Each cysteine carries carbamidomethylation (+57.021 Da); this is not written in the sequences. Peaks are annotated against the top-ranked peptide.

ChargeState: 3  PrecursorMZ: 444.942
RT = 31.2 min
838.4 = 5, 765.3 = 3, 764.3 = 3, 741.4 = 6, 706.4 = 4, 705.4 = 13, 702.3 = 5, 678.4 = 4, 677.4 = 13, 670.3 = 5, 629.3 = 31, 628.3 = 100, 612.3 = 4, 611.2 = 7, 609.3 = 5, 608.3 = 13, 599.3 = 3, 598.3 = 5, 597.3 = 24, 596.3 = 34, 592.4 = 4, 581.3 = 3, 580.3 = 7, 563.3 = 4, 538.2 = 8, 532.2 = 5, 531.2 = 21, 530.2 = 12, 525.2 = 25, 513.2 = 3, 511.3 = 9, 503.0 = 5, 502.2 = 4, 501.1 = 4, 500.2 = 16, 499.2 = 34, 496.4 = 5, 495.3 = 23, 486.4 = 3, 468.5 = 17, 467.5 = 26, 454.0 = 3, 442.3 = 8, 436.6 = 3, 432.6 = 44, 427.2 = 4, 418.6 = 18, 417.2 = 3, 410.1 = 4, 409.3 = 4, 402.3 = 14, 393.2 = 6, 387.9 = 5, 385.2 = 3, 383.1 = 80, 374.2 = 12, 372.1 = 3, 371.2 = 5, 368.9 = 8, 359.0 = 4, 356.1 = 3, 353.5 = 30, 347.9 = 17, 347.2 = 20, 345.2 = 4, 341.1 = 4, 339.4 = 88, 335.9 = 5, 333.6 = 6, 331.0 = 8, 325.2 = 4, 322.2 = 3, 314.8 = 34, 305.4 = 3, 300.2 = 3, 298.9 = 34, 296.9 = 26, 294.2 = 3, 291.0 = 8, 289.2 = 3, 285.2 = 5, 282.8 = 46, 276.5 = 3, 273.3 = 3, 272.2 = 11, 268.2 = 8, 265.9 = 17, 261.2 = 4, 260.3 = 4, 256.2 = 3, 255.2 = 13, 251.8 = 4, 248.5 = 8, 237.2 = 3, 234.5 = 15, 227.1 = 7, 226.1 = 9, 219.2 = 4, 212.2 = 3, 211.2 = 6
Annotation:
b2 285.2
y2 289.2
b5 2+ 296.9
y5 2+ 314.8
b6 2+ 353.5
y3 402.3
b4 495.3
b4 13C 496.4
y9 2+ 525.2
y4 531.2
y4 13C 532.2
b5 592.4
y5 628.3
y5 13C 629.3
b6 705.4
b6 13C 706.4
y6 741.4
y7 838.4
Rank 1: RKPLPLPELNR
Certainty: 99%
Modified residues: none | Chemical formula: C60H105N19O15 | Monoisotopic mass: 1331.8038 Da | Intensity explained: 29% | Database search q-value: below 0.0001 | Organism: Bacillus subtilis | Precursor neutral mass: 1331.804 Da

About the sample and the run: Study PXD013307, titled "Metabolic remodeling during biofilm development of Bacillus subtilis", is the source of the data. Species of origin: Bacillus subtilis subsp. subtilis NCIB 3610 = ATCC 6051 = DSM 10. Proteins were subjected to digestion with trypsin. MS/MS fragmentation: HCD. Low-resolution MS/MS; allow 0.5 m/z on fragment masses.